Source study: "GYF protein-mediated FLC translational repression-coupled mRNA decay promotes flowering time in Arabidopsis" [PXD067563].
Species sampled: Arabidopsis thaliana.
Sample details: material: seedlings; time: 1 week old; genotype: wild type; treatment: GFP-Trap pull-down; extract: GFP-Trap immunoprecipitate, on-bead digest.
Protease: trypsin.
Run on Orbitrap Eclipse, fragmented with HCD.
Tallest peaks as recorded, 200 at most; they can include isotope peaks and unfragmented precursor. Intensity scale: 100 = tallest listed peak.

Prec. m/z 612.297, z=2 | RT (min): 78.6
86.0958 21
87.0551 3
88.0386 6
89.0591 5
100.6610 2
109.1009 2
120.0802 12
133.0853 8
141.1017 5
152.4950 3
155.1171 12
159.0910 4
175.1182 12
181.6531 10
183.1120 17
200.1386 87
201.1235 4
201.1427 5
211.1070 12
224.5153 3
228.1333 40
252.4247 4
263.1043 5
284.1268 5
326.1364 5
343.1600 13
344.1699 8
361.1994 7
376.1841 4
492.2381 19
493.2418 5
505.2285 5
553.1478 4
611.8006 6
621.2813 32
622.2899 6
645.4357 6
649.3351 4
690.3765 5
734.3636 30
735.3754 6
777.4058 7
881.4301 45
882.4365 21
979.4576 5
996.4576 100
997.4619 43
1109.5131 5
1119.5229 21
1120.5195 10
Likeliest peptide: NLDFLEMWR (firm, 99%)
Intensity explained: 78%; Cleavages seen: 7 of 8
Interpreted peaks: 175.12 y1+ | 361.20 y2+ | 492.24 y3+ | 621.28 y4+ | 734.36 y5+ | 881.43 y6+ | 996.46 y7+ | 228.13 b2+ | 343.16 b3+ | 344.17 y2-NH3+ | 211.11 b2-NH3+ | 326.14 b3-NH3+ | 87.06 a1+ | 200.14 a2+ | 263.10 DF internal | 376.18 LDF internal | 505.23 DFLE internal | 86.10 immonium L/I | 88.04 immonium D | 120.08 immonium F | 159.09 immonium W | 201.14 a2+ iso1 | 493.24 y3+ iso1 | 622.29 y4+ iso1 | 882.44 y6+ iso1 | 997.46 y7+ iso1